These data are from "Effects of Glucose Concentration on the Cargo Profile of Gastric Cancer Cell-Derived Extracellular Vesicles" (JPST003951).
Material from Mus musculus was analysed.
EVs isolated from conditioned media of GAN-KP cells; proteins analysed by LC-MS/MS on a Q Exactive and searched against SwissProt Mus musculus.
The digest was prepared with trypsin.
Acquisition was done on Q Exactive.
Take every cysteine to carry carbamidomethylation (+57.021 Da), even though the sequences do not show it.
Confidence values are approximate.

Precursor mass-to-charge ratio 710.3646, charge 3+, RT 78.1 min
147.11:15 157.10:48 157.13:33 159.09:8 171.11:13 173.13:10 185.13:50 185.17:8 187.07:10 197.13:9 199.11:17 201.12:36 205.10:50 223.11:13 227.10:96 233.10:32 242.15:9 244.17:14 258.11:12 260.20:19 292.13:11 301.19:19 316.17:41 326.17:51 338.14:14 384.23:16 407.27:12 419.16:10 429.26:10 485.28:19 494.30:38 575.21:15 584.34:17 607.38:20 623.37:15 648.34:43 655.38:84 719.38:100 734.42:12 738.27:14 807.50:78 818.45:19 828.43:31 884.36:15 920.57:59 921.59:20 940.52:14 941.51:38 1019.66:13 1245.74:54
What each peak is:
  147.11 y(1)
  260.20 y(2)
  407.27 y(3)
  494.30 y(4)
  607.38 y(5)
  807.50 y(7)
  920.57 y(8)
  1019.66 y(9)
  1245.74 y(11)
  623.37 y(11) 2+
  233.10 b(2)
  419.16 b(4)
  575.21 b(6)-H2O
  738.27 b(7)-H2O
  205.10 a(2)
  326.17 PEV internal
Peptide call: TMADSSYQPEVISILSFLK
Conf.: 0.99
Modifications: none | Chemical formula: C96H153N21O31S | Monoisotopic mass: 2128.0762 Da | Cleavages seen: 11 of 18 | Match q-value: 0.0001 | Protein match: Fermitin family homolog 1 (Fermt1, P59113) | Position in protein: 476-494 | Taxon: Mus musculus | Neutral mass: 2128.072 Da | Order not shown by the fragments: T1-M2, A3-D4, S5-Q8, P9-E10, S13-I14